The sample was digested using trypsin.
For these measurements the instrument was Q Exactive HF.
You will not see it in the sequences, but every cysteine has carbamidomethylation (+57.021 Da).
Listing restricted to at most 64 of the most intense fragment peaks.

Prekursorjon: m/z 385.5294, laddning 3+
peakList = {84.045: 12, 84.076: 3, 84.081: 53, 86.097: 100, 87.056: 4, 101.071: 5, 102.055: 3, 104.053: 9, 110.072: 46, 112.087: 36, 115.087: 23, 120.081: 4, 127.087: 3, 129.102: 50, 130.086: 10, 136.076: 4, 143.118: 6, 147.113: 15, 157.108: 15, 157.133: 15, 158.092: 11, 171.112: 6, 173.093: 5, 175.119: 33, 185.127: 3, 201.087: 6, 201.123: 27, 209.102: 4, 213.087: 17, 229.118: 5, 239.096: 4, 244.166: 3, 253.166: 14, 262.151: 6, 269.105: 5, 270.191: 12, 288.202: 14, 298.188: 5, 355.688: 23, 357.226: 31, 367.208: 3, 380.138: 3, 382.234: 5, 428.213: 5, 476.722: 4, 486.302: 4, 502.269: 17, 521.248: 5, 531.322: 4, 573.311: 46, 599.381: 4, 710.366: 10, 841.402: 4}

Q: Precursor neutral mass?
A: With 1.00728 as the proton mass, (m/z − 1.00728) × 3 = 1153.566 Da.

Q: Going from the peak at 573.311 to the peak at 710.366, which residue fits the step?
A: The difference is 137.055, which corresponds to histidine (H), residue mass 137.059.

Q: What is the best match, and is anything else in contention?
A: LAEMHAAQQR
ID confidence: very high, 99%

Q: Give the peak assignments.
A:
- imm(L/I), 86.097
- imm(H), 110.072
- y5, 573.311
- imm(R-NH3), 112.087
- y1, 175.119
- y6++, 355.688
- y4, 502.269
- a2, 157.133
- y1-H2O, 157.108
- imm(E-H2O), 84.045
- y1-NH3, 158.092
- y6, 710.366
- imm(M), 104.053
- internal AE, 201.087
- y9++, 521.248
- internal AE-CO, 173.093
- internal MH, 269.105
- imm(Q), 101.071
- internal HA, 209.102
- y7, 841.402
- y8-H2O++, 476.722
- imm(E), 102.055
- b2, 185.127

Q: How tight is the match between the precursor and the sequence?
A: The error is +0.1 ppm, given a calculated m/z of 385.5294.

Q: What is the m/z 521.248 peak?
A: m/z 521.248 corresponds to y9++, i.e. the last 9 residues (AEMHAAQQR), charge 2+.